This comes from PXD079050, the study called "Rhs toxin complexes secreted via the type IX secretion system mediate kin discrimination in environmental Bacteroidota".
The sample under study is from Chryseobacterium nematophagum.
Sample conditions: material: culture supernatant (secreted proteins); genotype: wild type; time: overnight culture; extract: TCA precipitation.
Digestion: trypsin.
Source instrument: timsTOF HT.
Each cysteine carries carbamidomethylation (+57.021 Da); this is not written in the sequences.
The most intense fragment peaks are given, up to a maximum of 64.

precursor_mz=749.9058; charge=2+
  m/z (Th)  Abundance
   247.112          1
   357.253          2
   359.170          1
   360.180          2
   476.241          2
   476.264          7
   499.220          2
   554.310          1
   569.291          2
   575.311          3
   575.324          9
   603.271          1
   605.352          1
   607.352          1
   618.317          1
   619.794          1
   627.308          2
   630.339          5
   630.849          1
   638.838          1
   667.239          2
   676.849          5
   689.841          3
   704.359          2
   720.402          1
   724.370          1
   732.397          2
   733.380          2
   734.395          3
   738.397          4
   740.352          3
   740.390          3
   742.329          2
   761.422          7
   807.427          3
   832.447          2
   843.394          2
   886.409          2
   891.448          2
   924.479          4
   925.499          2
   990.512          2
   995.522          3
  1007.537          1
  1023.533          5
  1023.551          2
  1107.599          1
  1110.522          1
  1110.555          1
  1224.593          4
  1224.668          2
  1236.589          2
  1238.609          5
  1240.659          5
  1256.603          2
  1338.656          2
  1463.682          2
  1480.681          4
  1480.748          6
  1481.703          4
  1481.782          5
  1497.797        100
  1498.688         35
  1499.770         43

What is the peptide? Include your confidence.
[-17.0265]-QKHVVYSVTVNNK [99%]

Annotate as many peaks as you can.
476.264 b4
575.311 y5
575.324 b5
630.339 y11^2
676.849 b12^2
738.397 b6
761.422 y7
807.427 b7-18
924.479 b8
1007.537 b9-18
1023.551 y9
1107.599 b10-17

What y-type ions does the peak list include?
y5, y7, y9 and y11.

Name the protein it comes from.
Uncharacterized protein (D1631_15785, A0A3M7TIB7), residues 96 to 108 (shared; other genes: 1).

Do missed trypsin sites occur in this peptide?
1 skipped, after K2.

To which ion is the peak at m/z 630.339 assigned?
Assignment for m/z 630.339: y11^2, i.e. the last 11 residues (HVVYSVTVNNK), charge 2+.